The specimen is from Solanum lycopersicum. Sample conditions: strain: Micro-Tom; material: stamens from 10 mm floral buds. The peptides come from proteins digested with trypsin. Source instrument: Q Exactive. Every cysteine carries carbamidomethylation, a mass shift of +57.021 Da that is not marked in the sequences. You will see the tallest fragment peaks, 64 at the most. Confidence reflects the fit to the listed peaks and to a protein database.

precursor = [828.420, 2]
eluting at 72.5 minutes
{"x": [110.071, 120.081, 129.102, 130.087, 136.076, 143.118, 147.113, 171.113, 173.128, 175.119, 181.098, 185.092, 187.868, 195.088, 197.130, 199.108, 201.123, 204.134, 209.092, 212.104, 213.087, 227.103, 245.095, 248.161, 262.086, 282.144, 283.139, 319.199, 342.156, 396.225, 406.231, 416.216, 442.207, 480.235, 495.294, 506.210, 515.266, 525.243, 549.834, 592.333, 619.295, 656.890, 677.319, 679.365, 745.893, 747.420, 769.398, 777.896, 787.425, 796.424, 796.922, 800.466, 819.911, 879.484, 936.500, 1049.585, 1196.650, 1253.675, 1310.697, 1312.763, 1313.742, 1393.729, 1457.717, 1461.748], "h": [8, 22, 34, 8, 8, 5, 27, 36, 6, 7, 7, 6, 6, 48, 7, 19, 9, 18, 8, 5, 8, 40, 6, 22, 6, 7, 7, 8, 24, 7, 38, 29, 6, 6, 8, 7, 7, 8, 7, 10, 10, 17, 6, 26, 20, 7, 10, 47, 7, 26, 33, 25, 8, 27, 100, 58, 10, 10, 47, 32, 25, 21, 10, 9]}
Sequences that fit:
#1 TPM(ox)GGFLGSLSSVSATK: very strong
Modifications: oxidation on M3
Chemical formula: C71H118N18O25S
Theoretical neutral mass: 1654.8236 Da
Explained intensity: 63%
Backbone bonds with an ion: 14 of 16
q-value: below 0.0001
Protein: Acetyl-CoA C-acetyltranferase 1 (ACAT1, A0A3Q7GJA8)
Position in protein: 22-38
Protein's organism: Solanum lycopersicum
Precursor neutral mass: 1654.825 Da
Residues whose order the peaks leave open: S9-L10, S12-V13
Matched peaks: 147.113 y1 +K; 248.161 y2 +T; 319.199 y3 +A; 406.231 y4 +S; 592.333 y6 +SV; 679.365 y7 +S; 879.484 y9 +SL; 936.500 y10 +G; 1049.585 y11 +L; 1196.650 y12 +F; 1253.675 y13 +G; 1310.697 y14 +G; 1457.717 y15 +M(ox); 777.896 y16++ +P; 199.108 b2 +TP; 129.102 y1-H2O; 130.087 y1-NH3; 1393.729 y15-CH4SO; 745.893 y16-CH4SO++; 181.098 b2-H2O; 282.144 b3-CH4SO; 171.113 a2; 796.424 p-CH4SO++; 819.911 p-NH3++; 173.128 internal SL-CO; 201.123 internal SL; 245.095 internal PM(ox); 262.086 internal M(ox)GG; 506.210 internal PM(ox)GGF; 619.295 internal PM(ox)GGFL; 120.081 imm. F; 796.922 p-CH4SO++ 13C